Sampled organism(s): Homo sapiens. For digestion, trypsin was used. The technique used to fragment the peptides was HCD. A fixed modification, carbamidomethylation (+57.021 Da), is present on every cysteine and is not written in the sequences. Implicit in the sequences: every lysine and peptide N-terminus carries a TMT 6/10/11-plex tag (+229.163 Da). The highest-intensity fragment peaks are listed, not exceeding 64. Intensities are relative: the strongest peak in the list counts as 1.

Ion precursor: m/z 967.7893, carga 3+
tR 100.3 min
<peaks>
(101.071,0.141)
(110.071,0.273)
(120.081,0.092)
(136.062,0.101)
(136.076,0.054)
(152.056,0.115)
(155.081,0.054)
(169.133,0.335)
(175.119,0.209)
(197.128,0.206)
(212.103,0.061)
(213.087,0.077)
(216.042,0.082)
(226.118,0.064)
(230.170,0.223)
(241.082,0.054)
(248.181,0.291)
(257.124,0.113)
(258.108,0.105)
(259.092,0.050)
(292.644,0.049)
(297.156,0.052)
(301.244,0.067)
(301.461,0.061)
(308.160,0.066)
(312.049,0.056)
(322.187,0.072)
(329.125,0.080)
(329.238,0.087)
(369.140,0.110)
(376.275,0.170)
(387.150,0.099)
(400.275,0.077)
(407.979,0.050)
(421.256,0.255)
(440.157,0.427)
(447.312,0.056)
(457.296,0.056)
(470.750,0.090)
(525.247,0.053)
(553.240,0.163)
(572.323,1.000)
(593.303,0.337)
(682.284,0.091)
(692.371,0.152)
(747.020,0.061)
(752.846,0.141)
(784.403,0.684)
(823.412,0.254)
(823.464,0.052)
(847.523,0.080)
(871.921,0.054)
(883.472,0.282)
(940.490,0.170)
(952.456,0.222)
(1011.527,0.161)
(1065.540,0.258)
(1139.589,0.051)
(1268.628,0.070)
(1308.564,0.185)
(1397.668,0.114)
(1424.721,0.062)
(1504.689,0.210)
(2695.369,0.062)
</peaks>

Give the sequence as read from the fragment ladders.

Converting the precursor at m/z 967.7893 (3+) to neutral mass gives 2900.346 Da.

y series | from C-terminus | start H2O + H+ (19.018):
y1 175.119: +156.101 = R
y2 322.187: +147.068 = F
y3 421.256: +99.069 = V
y5 593.303: +172.047 = a gap (could be D + G, in either order)
y6 692.371: +99.068 = V
y7 823.412: +131.041 = M
y8 952.456: +129.044 = E
y9 1065.540: +113.084 = L/I
y10 1308.564: +243.024 = Y(+79.97)
y12 1504.689: +196.125 = a gap (could be P + V, in either order)
End of the y ladder to MH+: 1396.66 = a gap, not read here

b ions, from the N-terminus, starting at a proton (1.007):
b1 329.238: +328.231 = V with the terminal +229.16
b2 400.275: +71.037 = A
b3 457.296: +57.021 = G
b4 572.323: +115.027 = D
b6 784.403: +212.080 = a gap (could be D + P, in either order)
b7 883.472: +99.069 = V
b8 940.490: +57.018 = G
b9 1011.527: +71.037 = A
b10 1139.589: +128.062 = Q
b11 1268.628: +129.039 = E
b12 1397.668: +129.040 = E

Reading, N- to C-terminus: VAGD(212.080 Da)VGAQEE(196.125 Da)Y(ph)LEMV(172.047 Da)VFR (unresolved stretches are given as masses). L stands for leucine or isoleucine, which have the same mass.

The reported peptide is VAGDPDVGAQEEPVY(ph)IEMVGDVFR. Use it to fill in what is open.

212.080 = PD (calculated 212.080)
196.125 = PV (calculated 196.121)
172.047 = GD (calculated 172.048)
The whole peptide comes to 2900.351 Da, against 2900.346 measured.

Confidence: 0.99
Peak labels:
imm(Q)	101.071
imm(F)	120.081
imm(Y)	136.076
int PV-CO	169.133
y1	175.119
int PV	197.128
int DP	213.087
imm(Y(ph))	216.042
whole tag	230.170
int EE-H2O	241.082
int GAQ	257.124
int QE	258.108
int EE	259.092
y5^2+	297.156
a1	301.244
y2	322.187
b1	329.238
int QEE-H2O	369.140
int QEE	387.150
b2	400.275
y3	421.256
int PVY(ph)	440.157
b3	457.296
int PVY(ph)I	553.240
b4	572.323
y5	593.303
int PVY(ph)IE	682.284
y6	692.371
y12^2+	752.846
b6	784.403
y7	823.412
b7	883.472
b8	940.490
y8	952.456
b9	1011.527
y9	1065.540
b10	1139.589
b11	1268.628
y10	1308.564
b12	1397.668
y12	1504.689